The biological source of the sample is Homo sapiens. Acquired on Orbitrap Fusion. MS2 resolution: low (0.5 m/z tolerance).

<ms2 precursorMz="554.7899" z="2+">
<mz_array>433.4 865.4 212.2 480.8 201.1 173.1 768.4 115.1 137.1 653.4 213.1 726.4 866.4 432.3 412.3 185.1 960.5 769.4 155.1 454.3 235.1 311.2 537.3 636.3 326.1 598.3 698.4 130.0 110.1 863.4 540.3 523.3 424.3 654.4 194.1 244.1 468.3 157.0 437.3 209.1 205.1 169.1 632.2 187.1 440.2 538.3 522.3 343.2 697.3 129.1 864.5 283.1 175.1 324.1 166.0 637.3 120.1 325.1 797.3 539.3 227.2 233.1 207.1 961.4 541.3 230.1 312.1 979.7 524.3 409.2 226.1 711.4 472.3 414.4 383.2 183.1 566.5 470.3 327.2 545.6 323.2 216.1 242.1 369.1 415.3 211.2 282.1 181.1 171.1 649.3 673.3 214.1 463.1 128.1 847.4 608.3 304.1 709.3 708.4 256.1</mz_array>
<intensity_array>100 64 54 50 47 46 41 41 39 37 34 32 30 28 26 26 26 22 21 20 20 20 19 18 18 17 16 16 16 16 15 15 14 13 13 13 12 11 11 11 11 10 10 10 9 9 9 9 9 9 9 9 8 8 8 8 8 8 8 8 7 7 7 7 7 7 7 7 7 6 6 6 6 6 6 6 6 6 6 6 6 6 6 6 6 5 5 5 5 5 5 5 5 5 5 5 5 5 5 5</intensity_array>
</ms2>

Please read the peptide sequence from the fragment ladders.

Precursor at m/z 554.7899 and 2+, hence neutral mass 1107.565 Da.

y series, read from the C-terminus, beginning at water plus a proton (19.018):
y(n) 155.1: +136.1 = a gap (residues unknown)
y(n) 212.2: +57.1 = G
y(n) 311.2: +99.0 = V
y(n) 412.3: +101.1 = T
y(n) 540.3: +128.0 = K/Q
y(n) 653.4: +113.1 = L/I
y(n) 768.4: +115.0 = D
y(n) 865.4: +97.0 = P
Subtract the last y ion from the whole peptide (MH+): 243.2 = perhaps D + K/Q, or E + N, or G + W, or R + S (order unknown)

b series, read from the N-terminus, beginning at a proton (1.007):
b(n) 115.1: +114.1 = maybe N, or G + G
b(n) 244.1: +129.0 = E
b(n) 697.3: +453.2 = a gap (residues unknown)

From these steps alone: (114.1 Da)EPDL(K/Q)TVG(136.1 Da). L stands for leucine or isoleucine, which have the same mass.

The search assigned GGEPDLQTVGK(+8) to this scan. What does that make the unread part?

The gap of 114.1 is GG, calculated 114.043.
The gap of 136.1 is K(+8), calculated 136.109.
Whole peptide: calculated 1107.565 Da, measured 1107.565.

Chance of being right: 99%
Labelled peaks: 433.4 = y8++, 865.4 = y8+, 212.2 = y2+, 768.4 = y7+, 115.1 = b2+, 137.1 = y1-H2O+, 653.4 = y6+, 866.4 = y8+ isotope, 412.3 = y4+, 769.4 = y7+ isotope, 155.1 = y1+, 311.2 = y3+, 540.3 = y5+, 523.3 = y5-NH3+, 654.4 = y6+ isotope, 194.1 = y2-H2O+, 244.1 = b3+, 522.3 = y5-H2O+, 697.3 = b7+, 524.3 = y5-NH3+ isotope, 226.1 = b3-H2O+, 323.2 = b4-H2O+, 216.1 = a3+